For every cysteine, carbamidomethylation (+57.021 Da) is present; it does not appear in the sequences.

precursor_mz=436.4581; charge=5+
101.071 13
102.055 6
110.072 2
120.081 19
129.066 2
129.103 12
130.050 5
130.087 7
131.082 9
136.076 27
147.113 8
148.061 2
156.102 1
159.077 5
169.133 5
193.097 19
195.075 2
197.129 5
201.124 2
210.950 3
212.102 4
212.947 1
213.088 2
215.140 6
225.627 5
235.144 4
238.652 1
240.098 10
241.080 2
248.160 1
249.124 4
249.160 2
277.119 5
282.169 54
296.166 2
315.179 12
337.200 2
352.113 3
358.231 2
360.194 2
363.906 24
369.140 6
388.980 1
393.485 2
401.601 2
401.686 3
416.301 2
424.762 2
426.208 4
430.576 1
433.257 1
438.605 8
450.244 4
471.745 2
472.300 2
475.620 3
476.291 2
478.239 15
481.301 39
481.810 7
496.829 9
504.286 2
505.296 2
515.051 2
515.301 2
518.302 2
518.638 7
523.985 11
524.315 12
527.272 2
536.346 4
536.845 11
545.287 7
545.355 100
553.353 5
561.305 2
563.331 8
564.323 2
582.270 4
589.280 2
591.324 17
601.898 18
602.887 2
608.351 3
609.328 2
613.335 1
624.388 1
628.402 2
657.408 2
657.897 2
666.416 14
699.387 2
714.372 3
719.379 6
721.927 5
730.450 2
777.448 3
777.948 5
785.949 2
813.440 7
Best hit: SARYLQQELPVRIAHRIK
Est. probability: 99%
Calculated monoisotopic mass: 2177.2545 Da; Precursor mass error: -0.2 ppm; Cleavages seen: 13 of 17; Protein's organism: Homo sapiens; Stretches of unproven order: S1-A2, V11-I13, R16-I17
Ions assigned: 147.113 = y(1), 416.301 = y(3), 553.353 = y(4), 624.388 = y(5), 496.829 = y(8)^2+, 545.355 = y(9)^2+, 363.906 = y(9)^3+, 601.898 = y(10)^2+, 401.601 = y(10)^3+, 666.416 = y(11)^2+, 730.450 = y(12)^2+, 159.077 = b(2), 315.179 = b(3), 478.239 = b(4), 591.324 = b(5), 296.166 = b(5)^2+, 719.379 = b(6), 360.194 = b(6)^2+, 545.287 = b(9)^2+, 777.948 = b(13)^2+, 129.103 = y(1)-H2O, 130.087 = y(1)-NH3, 536.845 = y(9)-NH3^2+, 657.408 = y(11)-H2O^2+, 657.897 = y(11)-NH3^2+, 721.927 = y(12)-NH3^2+, 785.949 = y(13)-NH3^2+, 131.082 = a(2), 450.244 = a(4), 563.331 = a(5), 169.133 = int. PV-CO, 197.129 = int. PV, 433.257 = int. RYL, 101.071 = Imm-Q, 102.055 = Imm-E, 110.072 = Imm-H, 136.076 = Imm-Y

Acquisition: Species of origin: Homo sapiens. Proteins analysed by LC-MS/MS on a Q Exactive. Experimental condition: method: Q Exactive, LC-MS/MS. Digest: trypsin. Method used for fragmentation: HCD.